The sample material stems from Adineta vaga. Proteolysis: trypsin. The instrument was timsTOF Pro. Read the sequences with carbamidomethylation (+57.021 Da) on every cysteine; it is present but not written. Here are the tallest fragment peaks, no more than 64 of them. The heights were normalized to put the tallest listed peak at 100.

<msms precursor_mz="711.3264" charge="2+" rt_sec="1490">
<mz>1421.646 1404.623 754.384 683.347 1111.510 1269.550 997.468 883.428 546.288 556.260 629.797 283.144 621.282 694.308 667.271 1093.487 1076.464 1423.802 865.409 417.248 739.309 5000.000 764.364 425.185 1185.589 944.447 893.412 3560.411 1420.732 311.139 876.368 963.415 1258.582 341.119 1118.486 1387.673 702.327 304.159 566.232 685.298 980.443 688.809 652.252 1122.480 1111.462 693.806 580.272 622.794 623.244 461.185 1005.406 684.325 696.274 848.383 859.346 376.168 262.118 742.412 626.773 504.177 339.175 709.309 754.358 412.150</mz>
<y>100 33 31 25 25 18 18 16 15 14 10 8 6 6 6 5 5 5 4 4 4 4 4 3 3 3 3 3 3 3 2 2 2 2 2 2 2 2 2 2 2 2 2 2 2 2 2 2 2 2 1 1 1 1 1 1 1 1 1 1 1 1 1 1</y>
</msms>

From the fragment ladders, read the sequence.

The neutral mass of the precursor (m/z 711.3264, 2+) is 1420.638 Da.

From a start of water plus a proton (19.018), the y ions read from the C-terminal end:
y2 304.159: +285.141 = a gap that may be E + R, or V + W (this step gives no order)
y3 417.248: +113.089 = L/I
y4 546.288: +129.040 = E
y5 683.347: +137.059 = H
y6 754.384: +71.037 = A
y7 883.428: +129.044 = E
y8 997.468: +114.040 = N
y9 1111.510: +114.042 = N
y10 1258.582: +147.072 = F
Beyond the last y ion, up to the whole peptide (MH+): 163.06 = Y

Start at 1.007 (a proton) and follow the b series from the N-terminus:
b2 311.139: +310.132 = a gap that may be F + Y (this step gives no order)
b3 425.185: +114.046 = N
b? 739.309: +314.124 = a gap that may be Q + W (this step gives no order)
b? 876.368: +137.059 = H
b? 1005.406: +129.038 = E
b? 1118.486: +113.080 = L/I
From the final b ion to the whole peptide (MH+ minus water): 285.15 = a gap that may be E + R, or V + W (this step gives no order)

Reading, N- to C-terminus: YFNNEAHEL[285.141 Da] (unresolved stretches are given as masses). L is written for L/I.

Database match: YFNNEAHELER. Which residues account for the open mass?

285.141 Da is ER, whose residues add up to 285.144.
Total: 1420.637 Da calculated, 1420.638 Da from the precursor.

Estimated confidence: almost certain
Labelled peaks:
y2 304.159
y3 417.248
y4 546.288
y5 683.347
y6 754.384
y7 883.428
y8 997.468
y9 1111.510
y9++ 556.260
y10 1258.582
y10++ 629.797
b2 311.139
b3 425.185
b6 739.309
b7 876.368
b8 1005.406
b9 1118.486
y7-H2O 865.409
y8-NH3 980.443
y9-H2O 1093.487
y10-NH3++ 621.282
b7-NH3 859.346
a2 283.144
p-H2O++ 702.327
p 1421.646
int(FN) 262.118